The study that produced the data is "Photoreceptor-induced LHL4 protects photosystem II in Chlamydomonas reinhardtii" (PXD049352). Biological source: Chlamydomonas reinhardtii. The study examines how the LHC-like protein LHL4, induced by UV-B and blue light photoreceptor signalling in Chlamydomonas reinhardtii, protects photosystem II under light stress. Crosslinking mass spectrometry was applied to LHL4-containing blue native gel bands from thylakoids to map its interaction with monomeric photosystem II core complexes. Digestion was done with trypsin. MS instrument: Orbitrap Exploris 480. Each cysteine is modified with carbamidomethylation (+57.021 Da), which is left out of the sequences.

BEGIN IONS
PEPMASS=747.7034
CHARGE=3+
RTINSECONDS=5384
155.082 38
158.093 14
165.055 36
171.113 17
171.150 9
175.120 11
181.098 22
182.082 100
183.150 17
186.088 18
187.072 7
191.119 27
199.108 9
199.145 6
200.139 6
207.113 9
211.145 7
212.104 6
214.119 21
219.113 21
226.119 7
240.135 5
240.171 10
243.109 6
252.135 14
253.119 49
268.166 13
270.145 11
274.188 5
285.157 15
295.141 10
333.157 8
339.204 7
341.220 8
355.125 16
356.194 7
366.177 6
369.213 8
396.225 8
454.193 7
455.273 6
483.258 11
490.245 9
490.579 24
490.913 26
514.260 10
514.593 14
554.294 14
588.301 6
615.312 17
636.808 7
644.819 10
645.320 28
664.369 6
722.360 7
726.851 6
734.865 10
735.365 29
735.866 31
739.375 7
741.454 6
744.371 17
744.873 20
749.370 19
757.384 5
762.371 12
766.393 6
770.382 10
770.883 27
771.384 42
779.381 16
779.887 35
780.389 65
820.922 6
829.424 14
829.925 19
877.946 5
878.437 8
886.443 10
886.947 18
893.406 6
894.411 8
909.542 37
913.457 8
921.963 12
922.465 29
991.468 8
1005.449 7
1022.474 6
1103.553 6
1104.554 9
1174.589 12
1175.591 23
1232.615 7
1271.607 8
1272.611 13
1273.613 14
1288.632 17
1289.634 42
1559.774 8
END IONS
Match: GPIQNLDDHLANPTAVNAFAY (probable, 90%)
Formula: C100H149N27O32
Calculated mass: 2240.0862 Da
Precursor mass error: +1.0 ppm
Bond coverage: 9 of 20
Precursor neutral mass: 2240.088 Da
Peptide ends: one end was not made by the enzyme
Order taken from the database: G1-P2, N5-L10, P13-A15, V16-F19
Annotated peaks: 155.082 (b2) | 182.082 (y1) | 240.171 (a3) | 252.135 (internal PTA-H2O) | 253.119 (y2) | 268.166 (b3) | 270.145 (internal PTA) | 285.157 (internal AVN) | 333.157 (internal NAF) | 339.204 (internal PIQ) | 356.194 (internal IQN) | 366.177 (internal DHL) | 369.213 (internal PTAV) | 396.225 (b4) | 483.258 (internal PTAVN) | 554.294 (internal PTAVNA) | 644.819 (b12²⁺) | 734.865 (b14-H2O²⁺) | 770.382 (b15-H2O²⁺) | 770.883 (b15-NH3²⁺) | 771.384 (b15-NH3²⁺ iso1) | 779.381 (b15²⁺) | 1103.553 (b10) | 1174.589 (b11) | 1271.607 (b12-NH3) | 1288.632 (b12)